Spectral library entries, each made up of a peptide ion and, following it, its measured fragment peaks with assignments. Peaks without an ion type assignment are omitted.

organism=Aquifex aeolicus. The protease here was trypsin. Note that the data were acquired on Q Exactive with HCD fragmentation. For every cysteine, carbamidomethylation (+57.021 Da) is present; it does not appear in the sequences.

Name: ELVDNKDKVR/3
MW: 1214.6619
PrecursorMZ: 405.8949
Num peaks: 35
175.119 19 y1+
187.108 4 VD-CO internal
193.132 3 y3-NH3++
201.645 2 y3++
215.105 6 VD internal
215.139 25 a2+
225.123 8 b2-H2O+
230.078 3 DN internal
243.135 3 b2+
274.188 10 y2+
314.693 4 y5-NH3++
323.206 10 y5++
324.192 3 b3-H2O+
325.186 10 y8+++
358.173 3 DNK internal
362.883 2 y9+++
371.715 15 y6-NH3++
380.228 57 y6++
399.892 22 p-H2O+++
402.283 19 y3+
428.736 10 y7-H2O++
429.229 32 y7-NH3++
437.741 100 y7++
473.201 4 DNKD internal
478.271 6 y8-H2O++
478.763 11 y8-NH3++
487.276 71 y8++
500.287 2 y4-NH3+
517.310 35 y4+
543.823 5 y9++
645.403 11 y5+
742.424 2 y6-NH3+
759.450 7 y6+
857.453 2 y7-NH3+
874.478 8 y7+
Chance of being right: 99%

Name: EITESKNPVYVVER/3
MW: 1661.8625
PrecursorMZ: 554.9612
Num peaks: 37
169.133 7 PV-CO internal
175.119 11 y1+
197.128 11 PV internal
203.103 3 TE-CO internal
213.087 2 TE-H2O internal
215.139 36 a2+
216.134 8 SK internal
225.123 4 b2-H2O+
231.097 6 TE internal
235.144 4 VY-CO internal
243.133 6 b2+
263.138 4 VY internal
287.134 2 y2-NH3+
304.160 2 y2+
326.172 6 b3-H2O+
327.168 2 ESK-H2O internal
345.178 2 ESK internal
386.203 3 y3-NH3+
403.229 14 y3+
431.245 2 y7++
446.223 2 TESK internal
450.231 2 b8++
455.213 2 b4-H2O+
502.298 20 y4+
542.249 6 b5-H2O+
595.829 3 y10++
665.362 100 y5+
670.340 7 b6-H2O+
688.352 4 b6+
702.360 3 y12-NH3++
710.877 9 y12++
764.425 4 y6+
784.383 29 b7-H2O+
802.394 15 b7+
861.482 25 y7+
975.527 9 y8+
1190.654 2 y10+
Chance of being right: 99%